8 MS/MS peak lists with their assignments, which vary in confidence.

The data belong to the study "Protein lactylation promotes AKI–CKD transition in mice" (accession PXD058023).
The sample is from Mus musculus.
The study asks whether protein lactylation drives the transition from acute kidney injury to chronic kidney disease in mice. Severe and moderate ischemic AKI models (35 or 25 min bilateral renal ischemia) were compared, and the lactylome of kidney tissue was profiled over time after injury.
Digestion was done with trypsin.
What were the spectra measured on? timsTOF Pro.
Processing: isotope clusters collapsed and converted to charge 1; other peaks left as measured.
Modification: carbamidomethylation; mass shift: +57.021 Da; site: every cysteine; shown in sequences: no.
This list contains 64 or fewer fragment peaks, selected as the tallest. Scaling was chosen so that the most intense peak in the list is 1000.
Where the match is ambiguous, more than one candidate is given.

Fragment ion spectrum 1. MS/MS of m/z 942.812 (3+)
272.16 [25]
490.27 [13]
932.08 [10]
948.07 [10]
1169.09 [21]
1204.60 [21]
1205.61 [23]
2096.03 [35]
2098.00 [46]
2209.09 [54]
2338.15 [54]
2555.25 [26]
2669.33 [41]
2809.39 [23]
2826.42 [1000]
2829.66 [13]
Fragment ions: 272.16 (b3) | 490.27 (b5) | 1169.09 (y20++) | 1204.60 (y21++) | 2096.03 (y18) | 2209.09 (y19) | 2555.25 (y22) | 2826.42 (p)
First choice: SALFAQINQGESITHALK[+86.0368]HVSDDMK (prob. 30%); else something unlisted (prob. 70%)

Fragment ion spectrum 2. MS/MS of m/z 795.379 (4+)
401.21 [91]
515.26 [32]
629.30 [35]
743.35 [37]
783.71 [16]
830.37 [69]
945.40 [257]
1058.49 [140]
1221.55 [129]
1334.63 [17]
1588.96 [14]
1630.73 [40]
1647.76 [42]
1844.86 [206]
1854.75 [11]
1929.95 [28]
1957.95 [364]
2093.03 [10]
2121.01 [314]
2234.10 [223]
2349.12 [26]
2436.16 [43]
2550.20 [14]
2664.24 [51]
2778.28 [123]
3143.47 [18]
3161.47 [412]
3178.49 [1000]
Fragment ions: 401.21 (y3) | 515.26 (y4) | 629.30 (y5) | 743.35 (y6) | 783.71 (b20+++) | 830.37 (y7) | 945.40 (y8) | 1058.49 (y9) | 1221.55 (y10) | 1334.63 (y11) | 1630.73 (b15) | 1844.86 (b16) | 1929.95 (a17) | 1957.95 (b17) | 2093.03 (a18) | 2121.01 (b18) | 2234.10 (b19) | 2349.12 (b20) | 2436.16 (b21) | 2550.20 (b22) | 2664.24 (b23) | 2778.28 (b24) | 3178.49 (p)
First choice: IHEGCEEPATHNALAK[+86.0368]IYIDSNNNPER (prob. 40%); else something unlisted (prob. 60%)

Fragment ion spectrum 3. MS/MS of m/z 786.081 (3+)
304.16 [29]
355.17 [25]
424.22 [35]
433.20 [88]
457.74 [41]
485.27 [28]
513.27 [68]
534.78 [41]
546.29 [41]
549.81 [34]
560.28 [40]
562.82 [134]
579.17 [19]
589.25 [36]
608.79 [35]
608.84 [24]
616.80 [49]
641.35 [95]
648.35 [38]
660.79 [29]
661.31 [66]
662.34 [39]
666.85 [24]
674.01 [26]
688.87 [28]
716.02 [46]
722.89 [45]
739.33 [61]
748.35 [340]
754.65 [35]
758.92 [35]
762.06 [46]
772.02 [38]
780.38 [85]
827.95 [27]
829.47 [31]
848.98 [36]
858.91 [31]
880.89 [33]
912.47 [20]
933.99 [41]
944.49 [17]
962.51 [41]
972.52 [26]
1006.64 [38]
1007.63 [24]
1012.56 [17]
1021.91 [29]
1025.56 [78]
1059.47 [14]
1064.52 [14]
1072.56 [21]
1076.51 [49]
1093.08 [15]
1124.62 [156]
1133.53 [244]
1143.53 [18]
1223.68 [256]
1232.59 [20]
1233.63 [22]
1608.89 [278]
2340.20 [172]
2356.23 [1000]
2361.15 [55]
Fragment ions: 304.16 (y2) | 433.20 (y3) | 485.27 (internal VGNK[+86.0368]) | 513.27 (b9++) | 546.29 (y4) | 562.82 (b10++) | 589.25 (b5) | 616.80 (y10++) | 661.31 (y5) | 688.87 (b13-H2O++) | 722.89 (y12++) | 748.35 (y6) | 827.95 (y14++) | 912.47 (b8) | 944.49 (y7-H2O) | 962.51 (b17++) | 1025.56 (b9) | 1076.51 (y8) | 1124.62 (b10) | 1133.53 (y9) | 1223.68 (b11) | 1608.89 (b14) | 2356.23 (p)
First choice: SEEDKIPLLVVGNK[+86.0368]SDLEER (prob. 90%)
Taxon: Mus musculus
Residues whose order the peaks leave open: S1-K5, P7-L8, N13-K14, E19-R20

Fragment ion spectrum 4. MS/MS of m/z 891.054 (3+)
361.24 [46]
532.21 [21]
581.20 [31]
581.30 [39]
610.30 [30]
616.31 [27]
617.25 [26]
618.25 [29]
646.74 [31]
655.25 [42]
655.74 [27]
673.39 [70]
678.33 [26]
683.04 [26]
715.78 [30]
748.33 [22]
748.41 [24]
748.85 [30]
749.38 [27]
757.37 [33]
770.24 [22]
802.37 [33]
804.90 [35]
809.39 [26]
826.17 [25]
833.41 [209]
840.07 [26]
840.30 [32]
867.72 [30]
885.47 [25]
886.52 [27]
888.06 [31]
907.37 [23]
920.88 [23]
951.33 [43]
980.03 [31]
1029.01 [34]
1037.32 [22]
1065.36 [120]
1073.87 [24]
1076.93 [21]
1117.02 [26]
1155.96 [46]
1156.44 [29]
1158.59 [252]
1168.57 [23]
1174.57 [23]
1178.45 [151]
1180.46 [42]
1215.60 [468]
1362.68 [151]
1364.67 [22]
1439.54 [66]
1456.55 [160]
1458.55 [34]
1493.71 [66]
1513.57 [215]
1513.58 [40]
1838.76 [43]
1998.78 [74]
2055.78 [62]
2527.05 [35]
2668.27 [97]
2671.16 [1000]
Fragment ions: 361.24 (y2) | 646.74 (b11-NH3++) | 655.25 (b11++) | 673.39 (y6) | 770.24 (b7-H2O) | 833.41 (y7) | 951.33 (b8) | 1065.36 (b9) | 1076.93 (b19++) | 1155.96 (b21++) | 1158.59 (y10) | 1178.45 (b10) | 1215.60 (y11) | 1362.68 (y12) | 1439.54 (b12-NH3) | 1456.55 (b12) | 1493.71 (y13) | 1513.57 (b13) | 1838.76 (b16) | 1998.78 (b17) | 2055.78 (b18) | 2671.16 (p)
First choice: DM[+15.9949]HGDSEYNIMFGPDICGPGTK[+86.0368]K (prob. 85%); else something unlisted (prob. 15%)
Taxon: Mus musculus
Residues whose order the peaks leave open: D1-Y8, P14-I16, G20-T21, K22-K23

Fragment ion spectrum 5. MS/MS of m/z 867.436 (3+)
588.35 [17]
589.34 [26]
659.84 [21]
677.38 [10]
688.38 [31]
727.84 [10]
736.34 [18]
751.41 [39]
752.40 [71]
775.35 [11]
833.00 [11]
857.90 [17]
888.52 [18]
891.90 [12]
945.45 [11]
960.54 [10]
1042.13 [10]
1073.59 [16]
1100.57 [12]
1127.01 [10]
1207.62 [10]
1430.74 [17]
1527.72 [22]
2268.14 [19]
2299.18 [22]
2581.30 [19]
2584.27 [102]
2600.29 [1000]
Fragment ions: 659.84 (y14++) | 688.38 (y6) | 888.52 (y8) | 891.90 (b17-NH3++) | 1073.59 (y11) | 1207.62 (y23++) | 1527.72 (b13) | 2268.14 (b21)
First choice: WNTEDK[+86.0368]VSHVSTGGGASLELLEGK (prob. 30%); else something unlisted (prob. 70%)

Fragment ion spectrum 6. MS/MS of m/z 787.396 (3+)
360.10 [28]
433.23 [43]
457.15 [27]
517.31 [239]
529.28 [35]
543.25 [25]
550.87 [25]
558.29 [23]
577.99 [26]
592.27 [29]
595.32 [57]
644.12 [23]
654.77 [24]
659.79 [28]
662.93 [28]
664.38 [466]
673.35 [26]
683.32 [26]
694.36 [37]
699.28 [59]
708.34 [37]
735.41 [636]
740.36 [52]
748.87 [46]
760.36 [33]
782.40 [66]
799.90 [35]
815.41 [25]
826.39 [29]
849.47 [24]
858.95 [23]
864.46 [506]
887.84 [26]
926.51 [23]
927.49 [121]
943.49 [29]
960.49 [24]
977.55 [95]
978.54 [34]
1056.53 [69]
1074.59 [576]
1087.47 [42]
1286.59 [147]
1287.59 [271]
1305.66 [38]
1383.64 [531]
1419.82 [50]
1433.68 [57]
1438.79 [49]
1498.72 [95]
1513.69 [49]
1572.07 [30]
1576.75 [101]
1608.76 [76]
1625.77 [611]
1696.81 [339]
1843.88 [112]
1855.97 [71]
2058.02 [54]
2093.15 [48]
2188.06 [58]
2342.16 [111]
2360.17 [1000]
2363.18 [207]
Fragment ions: 360.10 (internal EDD) | 517.31 (y3) | 529.28 (y8-NH3++) | 558.29 (internal PLEAF) | 595.32 (y9++) | 664.38 (y4) | 683.32 (b12-H2O++) | 708.34 (y11-H2O++) | 735.41 (y5) | 748.87 (b13++) | 864.46 (y6) | 927.49 (b8) | 977.55 (y7) | 1056.53 (b9) | 1074.59 (y8) | 1286.59 (b11) | 1383.64 (b12) | 1433.68 (y11) | 1625.77 (b14) | 1696.81 (b15) | 1843.88 (b16) | 2058.02 (b17) | 2360.17 (p)
First choice: TVLEHYALEDDPLEAFK[+86.0368]QR (prob. 90%)
Taxon: Mus musculus
Residues whose order the peaks leave open: T1-L8, Q18-R19

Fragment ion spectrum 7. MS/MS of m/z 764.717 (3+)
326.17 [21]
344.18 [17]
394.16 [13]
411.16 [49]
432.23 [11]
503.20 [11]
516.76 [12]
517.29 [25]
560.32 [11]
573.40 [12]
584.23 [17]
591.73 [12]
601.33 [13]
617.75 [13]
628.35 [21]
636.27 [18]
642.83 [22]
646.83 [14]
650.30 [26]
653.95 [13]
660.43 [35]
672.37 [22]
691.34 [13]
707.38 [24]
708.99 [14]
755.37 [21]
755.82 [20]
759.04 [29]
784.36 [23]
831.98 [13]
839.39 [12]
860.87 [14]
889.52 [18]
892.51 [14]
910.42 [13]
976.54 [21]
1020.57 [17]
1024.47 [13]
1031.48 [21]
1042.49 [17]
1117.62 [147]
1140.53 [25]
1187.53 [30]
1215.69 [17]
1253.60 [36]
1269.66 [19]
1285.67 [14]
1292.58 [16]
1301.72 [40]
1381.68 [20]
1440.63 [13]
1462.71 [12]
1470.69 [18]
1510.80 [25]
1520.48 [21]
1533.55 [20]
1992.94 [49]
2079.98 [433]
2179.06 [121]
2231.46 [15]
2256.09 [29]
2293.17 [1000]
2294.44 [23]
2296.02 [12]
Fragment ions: 573.40 (y4) | 660.43 (y5) | 755.37 (b8-NH3) | 759.04 (p-NH3+++) | 889.52 (y7) | 1024.47 (b10) | 1031.48 (y18-H2O++) | 1992.94 (y17) | 2079.98 (y18) | 2179.06 (y19)
First choice: IVSSNDVGHDEYSTQSLVKK[+86.0368] (prob. 30%); else IVSSNDVGHDEYSTQSLVK[+86.0368]K (prob. 10%); else something unlisted (prob. 60%)
Too few site-determining ions to place the modification firmly.

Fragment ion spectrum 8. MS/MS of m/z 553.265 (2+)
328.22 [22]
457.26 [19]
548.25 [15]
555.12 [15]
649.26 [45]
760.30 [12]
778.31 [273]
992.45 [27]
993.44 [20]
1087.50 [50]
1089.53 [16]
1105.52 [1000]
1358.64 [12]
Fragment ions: 328.22 (b2) | 457.26 (b3) | 649.26 (y5) | 760.30 (y6-H2O) | 778.31 (y6) | 992.45 (y7) | 1105.52 (p)
First choice: LK[+86.0368]EEEEDK (prob. 40%); else something unlisted (prob. 60%)